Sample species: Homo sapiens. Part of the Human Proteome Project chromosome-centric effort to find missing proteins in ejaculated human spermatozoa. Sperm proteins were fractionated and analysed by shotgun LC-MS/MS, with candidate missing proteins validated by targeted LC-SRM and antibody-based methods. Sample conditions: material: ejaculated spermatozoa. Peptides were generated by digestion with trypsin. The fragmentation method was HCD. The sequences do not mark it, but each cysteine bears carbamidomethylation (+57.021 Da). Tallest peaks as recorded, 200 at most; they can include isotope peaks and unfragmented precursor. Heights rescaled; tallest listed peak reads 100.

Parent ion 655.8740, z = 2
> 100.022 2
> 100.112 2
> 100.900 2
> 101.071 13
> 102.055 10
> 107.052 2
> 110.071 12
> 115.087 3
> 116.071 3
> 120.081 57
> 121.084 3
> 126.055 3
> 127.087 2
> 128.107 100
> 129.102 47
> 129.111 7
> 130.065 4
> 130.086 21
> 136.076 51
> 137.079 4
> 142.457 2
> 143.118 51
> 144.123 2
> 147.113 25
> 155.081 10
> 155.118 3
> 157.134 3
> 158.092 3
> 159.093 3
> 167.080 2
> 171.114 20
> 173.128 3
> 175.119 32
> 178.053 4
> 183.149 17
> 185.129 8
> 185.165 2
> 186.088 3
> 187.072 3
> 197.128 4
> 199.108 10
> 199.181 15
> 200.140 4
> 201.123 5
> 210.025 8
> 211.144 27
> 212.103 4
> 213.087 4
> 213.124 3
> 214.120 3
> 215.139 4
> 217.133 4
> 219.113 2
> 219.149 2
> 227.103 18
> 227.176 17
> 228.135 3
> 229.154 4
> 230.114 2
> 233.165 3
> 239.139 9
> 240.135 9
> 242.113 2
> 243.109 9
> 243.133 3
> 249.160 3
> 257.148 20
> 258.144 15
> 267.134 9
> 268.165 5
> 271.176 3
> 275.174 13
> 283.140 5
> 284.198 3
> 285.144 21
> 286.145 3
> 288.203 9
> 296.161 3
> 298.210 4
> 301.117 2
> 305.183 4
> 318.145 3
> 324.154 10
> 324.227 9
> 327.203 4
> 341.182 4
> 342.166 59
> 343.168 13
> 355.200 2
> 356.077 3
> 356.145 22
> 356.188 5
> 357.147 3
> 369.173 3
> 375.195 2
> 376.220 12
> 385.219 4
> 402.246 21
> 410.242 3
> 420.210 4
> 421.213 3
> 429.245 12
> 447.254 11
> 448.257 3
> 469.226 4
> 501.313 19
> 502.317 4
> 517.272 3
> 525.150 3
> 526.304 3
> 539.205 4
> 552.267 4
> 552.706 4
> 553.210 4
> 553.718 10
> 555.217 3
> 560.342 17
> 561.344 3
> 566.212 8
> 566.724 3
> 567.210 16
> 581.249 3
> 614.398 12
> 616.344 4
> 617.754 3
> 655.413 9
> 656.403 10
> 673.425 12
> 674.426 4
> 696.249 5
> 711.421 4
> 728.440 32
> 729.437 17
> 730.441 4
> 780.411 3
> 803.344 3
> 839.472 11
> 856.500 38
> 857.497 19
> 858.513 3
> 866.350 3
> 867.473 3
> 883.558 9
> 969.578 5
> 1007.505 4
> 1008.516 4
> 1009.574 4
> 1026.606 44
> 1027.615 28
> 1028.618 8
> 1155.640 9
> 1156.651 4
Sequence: [Acetyl]-IEGLQNLVNLR [very high, 99%]
PTMs: acetylation on the N-terminus | Elemental formula: C57H99N17O18 | Share of listed intensity explained: 40% | Bonds covered: 10 of 10 | Protein: Protein phosphatase 1 regulatory subunit 7 (PPP1R7, Q15435) | Precursor neutral mass: 1309.733 Da
Marked peaks: 101.07: Q immonium; 102.06: E immonium; 128.11: a1; 129.11: a1 13C; 158.09: y1-NH3; 175.12: y1; 257.15: a2; 267.13: b2-H2O; 271.18: y2-NH3; 285.14: b2; 286.15: b2 13C; 288.20: y2; 324.15: b3-H2O; 327.20: internal-NLV; 342.17: b3; 343.17: b3 13C; 385.22: y3-NH3; 402.25: y3; 501.31: y4; 502.32: y4 13C; 614.40: y5; 711.42: y6-NH3; 728.44: y6; 729.44: y6 13C; 730.44: y6 13C2; 839.47: y7-NH3; 856.50: y7; 857.50: y7 13C; 969.58: y8; 1009.57: y9-NH3; 1026.61: y9; 1027.62: y9 13C; 1028.62: y9 13C2; 1155.64: y10; 1156.65: y10 13C